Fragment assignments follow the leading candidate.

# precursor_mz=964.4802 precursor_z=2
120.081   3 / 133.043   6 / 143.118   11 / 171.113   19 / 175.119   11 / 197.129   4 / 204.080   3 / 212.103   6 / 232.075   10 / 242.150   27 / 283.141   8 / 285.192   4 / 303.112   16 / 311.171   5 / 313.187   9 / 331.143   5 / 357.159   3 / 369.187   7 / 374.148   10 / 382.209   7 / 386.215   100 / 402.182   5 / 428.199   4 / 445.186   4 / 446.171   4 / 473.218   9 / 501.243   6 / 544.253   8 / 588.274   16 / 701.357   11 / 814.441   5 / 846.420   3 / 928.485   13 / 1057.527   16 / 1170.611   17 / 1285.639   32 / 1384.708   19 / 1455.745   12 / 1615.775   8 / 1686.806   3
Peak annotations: {"133.043": "C(cam) immonium", "143.118": "a2", "171.113": "b2", "175.119": "y1", "204.080": "internal AC[+57.0215]-CO", "212.103": "internal PN", "232.075": "internal AC[+57.0215]", "242.150": "b3", "285.192": "a4", "303.112": "internal AAC[+57.0215]", "313.187": "b4", "331.143": "internal C[+57.0215]AV", "369.187": "y3-NH3", "374.148": "internal AAC[+57.0215]A", "386.215": "y3", "402.182": "internal VAAC[+57.0215]", "446.171": "internal C[+57.0215]AVD", "473.218": "b5", "501.243": "y4", "544.253": "b6", "588.274": "y5", "701.357": "y6", "814.441": "y7", "928.485": "y8", "1057.527": "y9", "1170.611": "y10", "1285.639": "y11", "1384.708": "y12", "1455.745": "y13", "1615.775": "y14", "1686.806": "y15"}
Suggested sequence: AVAAC[+57.0215]AVDLENLISDPNR (0.99)
Error: -0.6 ppm; Explained intensity: 91%; Backbone bonds with an ion: 15 of 17; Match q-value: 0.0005; Measured neutral mass: 1926.946 Da

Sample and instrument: Species in the dataset: Spodoptera frugiperda and Trichoplusia ni. Proteins were digested with trypsin. Charge deconvolution was applied to those fragments whose charge was readable.